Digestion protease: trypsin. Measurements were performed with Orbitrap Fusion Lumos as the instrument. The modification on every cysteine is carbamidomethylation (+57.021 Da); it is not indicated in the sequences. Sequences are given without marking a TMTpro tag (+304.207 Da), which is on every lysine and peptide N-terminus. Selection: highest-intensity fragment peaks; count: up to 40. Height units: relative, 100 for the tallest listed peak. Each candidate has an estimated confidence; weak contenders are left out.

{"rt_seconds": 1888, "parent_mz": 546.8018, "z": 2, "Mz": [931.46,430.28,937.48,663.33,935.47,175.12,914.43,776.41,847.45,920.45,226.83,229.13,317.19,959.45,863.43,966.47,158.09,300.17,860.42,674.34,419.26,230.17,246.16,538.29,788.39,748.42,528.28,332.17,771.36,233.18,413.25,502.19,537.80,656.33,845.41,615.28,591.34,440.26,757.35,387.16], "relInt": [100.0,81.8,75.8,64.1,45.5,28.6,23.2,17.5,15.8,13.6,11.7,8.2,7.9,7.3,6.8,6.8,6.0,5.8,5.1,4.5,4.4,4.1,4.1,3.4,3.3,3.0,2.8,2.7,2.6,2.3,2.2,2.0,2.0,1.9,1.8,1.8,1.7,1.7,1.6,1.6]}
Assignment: NEDIAAR (prob. 99%)
Modifications: only the fixed ones; Calculated mass: 1091.5896 Da; Bonds covered: 5 of 6; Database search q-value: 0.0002; Neutral mass: 1091.589 Da
Ions assigned:
158.09	y1-NH3
175.12	y1
229.13	y2-NH3
246.16	y2
300.17	y3-NH3
317.19	y3
413.25	y4-NH3
419.26	b1
430.28	y4
528.28	y5-NH3
537.80	prec-H2O(2+)
538.29	prec-NH3(2+)
656.33	y6-H2O
663.33	b3
674.34	y6
748.42	a4
776.41	b4
847.45	b5